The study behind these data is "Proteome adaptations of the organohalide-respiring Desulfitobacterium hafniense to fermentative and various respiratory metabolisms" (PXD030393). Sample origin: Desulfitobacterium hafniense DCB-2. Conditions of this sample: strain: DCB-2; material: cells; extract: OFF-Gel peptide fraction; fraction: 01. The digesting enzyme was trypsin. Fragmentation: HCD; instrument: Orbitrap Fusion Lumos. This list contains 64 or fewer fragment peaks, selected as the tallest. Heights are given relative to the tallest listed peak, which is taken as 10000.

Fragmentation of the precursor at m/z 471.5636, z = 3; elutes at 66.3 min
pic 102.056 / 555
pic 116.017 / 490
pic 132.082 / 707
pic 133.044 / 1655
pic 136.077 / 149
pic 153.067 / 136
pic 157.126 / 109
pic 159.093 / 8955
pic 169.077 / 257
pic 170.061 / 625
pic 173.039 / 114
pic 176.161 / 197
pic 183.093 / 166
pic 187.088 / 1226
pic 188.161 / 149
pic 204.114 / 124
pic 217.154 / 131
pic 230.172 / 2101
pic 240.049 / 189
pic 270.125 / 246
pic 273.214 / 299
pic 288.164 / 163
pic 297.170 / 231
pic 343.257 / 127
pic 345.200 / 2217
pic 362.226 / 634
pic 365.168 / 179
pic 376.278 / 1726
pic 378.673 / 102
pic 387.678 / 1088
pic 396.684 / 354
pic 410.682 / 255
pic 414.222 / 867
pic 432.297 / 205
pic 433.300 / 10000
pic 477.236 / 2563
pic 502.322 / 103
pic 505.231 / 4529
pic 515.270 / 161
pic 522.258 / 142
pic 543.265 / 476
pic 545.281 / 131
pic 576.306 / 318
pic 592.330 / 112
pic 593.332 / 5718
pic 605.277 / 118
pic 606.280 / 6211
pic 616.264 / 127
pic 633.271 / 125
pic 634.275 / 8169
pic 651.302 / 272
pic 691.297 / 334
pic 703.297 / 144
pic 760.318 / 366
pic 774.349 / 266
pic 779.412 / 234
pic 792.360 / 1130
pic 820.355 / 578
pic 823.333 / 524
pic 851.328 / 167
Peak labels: 433.30 y2+; 159.09 immonium W; 634.28 b3+; 606.28 a3+; 593.33 y3+; 505.23 b2+; 477.24 a2+; 345.20 b1+; 230.17 cleaved tag; 376.28 y1+; 133.04 immonium C(cam); 792.36 a4+; 820.36 b4+; 102.06 immonium E; 576.31 y3-NH3+; 779.41 y4+; 297.17 y3++; 217.15 y2++; 616.26 b3-H2O+
Shortlist:
* [TMT6plex]-DC[Carbamidomethyl]EWC[Carbamidomethyl]GK[TMT6plex] (prob. 99%)
Modifications: a TMT 6/10/11-plex tag on the N-terminus, carbamidomethylation on C2, carbamidomethylation on C5 and a TMT 6/10/11-plex tag on K7 | Calculated mass: 1411.6630 Da | Error: +4.2 ppm | Intensity explained: 82% | Cleavages seen: 6 of 6 | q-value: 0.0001 | Measured neutral mass: 1411.669 Da | Order not fixed by the main ion series: none